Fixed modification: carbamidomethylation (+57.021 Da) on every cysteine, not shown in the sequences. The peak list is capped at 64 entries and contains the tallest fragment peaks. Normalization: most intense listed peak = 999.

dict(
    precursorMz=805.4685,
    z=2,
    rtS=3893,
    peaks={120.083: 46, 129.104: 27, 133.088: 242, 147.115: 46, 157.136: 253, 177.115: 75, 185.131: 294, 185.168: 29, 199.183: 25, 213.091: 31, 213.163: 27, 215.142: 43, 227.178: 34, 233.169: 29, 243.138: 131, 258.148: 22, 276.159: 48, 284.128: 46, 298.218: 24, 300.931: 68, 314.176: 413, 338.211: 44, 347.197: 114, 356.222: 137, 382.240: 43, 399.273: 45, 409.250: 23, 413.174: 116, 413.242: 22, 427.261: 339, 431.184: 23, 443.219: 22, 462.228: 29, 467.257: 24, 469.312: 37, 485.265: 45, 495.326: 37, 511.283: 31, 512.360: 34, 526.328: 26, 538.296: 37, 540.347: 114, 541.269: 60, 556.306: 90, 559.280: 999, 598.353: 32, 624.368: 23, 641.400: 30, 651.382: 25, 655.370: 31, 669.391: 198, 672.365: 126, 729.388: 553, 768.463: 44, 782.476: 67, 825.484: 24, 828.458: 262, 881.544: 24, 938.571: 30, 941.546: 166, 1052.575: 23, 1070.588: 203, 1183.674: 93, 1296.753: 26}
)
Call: AIELLELVGIPDAEK - 99%
Modifications: none | Precursor mass error: +15.5 ppm | Backbone bonds with an ion: 13 of 14 | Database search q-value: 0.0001 | Source protein: ABC transporter ATP-binding protein (oppD, A0A1D2K3E4) | Protein positions: 135-149 | Protein's organism: Brochothrix thermosphacta | Neutral mass: 1608.922 Da | Order not fixed by the main ion series: A1-I2
Assignments: 129.104 (y1-H2O) | 147.115 (y1) | 157.136 (a2) | 185.131 (b2) | 185.168 (int LV-CO) | 199.183 (int LL-CO) | 213.091 (int PD) | 213.163 (int LV) | 215.142 (int IE-CO) | 227.178 (int LL) | 243.138 (int IE) | 258.148 (y2-H2O) | 276.159 (y2) | 284.128 (int PDA) | 314.176 (b3) | 338.211 (int IEL-H2O) | 347.197 (y3) | 356.222 (int IEL) | 409.250 (b4-H2O) | 413.174 (int PDAE) | 427.261 (b4) | 462.228 (y4) | 469.312 (int IELL) | 485.265 (int ELLE) | 540.347 (b5) | 541.269 (y5-H2O) | 559.280 (y5) | 641.400 (a6) | 651.382 (b6-H2O) | 669.391 (b6) | 672.365 (y6) | 729.388 (y7) | 782.476 (b7) | 828.458 (y8) | 881.544 (b8) | 938.571 (b9) | 941.546 (y9) | 1052.575 (y10-H2O) | 1070.588 (y10) | 1183.674 (y11) | 1296.753 (y12)

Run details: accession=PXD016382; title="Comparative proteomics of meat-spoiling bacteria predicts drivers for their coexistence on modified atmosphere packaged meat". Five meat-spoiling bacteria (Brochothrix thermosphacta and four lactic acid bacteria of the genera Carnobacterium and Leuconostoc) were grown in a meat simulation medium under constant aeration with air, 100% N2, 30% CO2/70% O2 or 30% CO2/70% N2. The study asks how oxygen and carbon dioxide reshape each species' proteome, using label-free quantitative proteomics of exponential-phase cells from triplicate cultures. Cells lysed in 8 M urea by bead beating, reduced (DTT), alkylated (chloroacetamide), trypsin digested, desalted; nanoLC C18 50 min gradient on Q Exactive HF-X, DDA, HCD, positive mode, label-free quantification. Sample conditions: material: bacterial cells; medium: meat simulation medium; time: exponential growth phase. Peptides were generated by digestion with trypsin. The instrument in this experiment was Q Exactive HF-X; ions were fragmented by HCD.